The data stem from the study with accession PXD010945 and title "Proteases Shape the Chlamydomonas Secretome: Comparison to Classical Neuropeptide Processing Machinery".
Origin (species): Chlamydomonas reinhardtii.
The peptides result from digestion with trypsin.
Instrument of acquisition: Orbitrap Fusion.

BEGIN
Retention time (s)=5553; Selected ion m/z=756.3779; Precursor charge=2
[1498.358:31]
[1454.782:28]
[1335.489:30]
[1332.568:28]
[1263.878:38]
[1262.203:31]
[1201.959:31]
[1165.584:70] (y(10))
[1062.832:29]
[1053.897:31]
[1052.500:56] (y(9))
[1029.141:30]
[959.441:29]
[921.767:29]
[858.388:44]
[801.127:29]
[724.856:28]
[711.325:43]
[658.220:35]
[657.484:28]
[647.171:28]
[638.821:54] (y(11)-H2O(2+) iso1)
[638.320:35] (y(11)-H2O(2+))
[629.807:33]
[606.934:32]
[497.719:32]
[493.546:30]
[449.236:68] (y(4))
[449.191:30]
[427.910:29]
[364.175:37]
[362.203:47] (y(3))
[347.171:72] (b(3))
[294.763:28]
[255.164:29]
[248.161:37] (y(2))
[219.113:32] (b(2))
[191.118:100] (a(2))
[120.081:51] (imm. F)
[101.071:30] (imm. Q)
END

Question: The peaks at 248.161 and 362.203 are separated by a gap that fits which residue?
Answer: With a residue mass of 114.043, asparagine (N) matches the gap of 114.042.

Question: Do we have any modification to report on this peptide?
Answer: Negative.

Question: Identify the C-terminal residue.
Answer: K, that is, lysine.

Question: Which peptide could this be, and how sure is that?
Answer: AFQLDNNFLSNTK
Conf.: confident

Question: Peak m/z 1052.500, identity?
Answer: At m/z 1052.500: y(9), corresponding to the last 9 residues (DNNFLSNTK), charge 1+.

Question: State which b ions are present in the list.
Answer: b2 and b3.

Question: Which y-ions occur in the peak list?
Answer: y2, y3, y4, y9 and y10.

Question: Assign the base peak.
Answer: m/z 191.118 is a(2): the first 2 residues (AF), charge 1+, minus CO.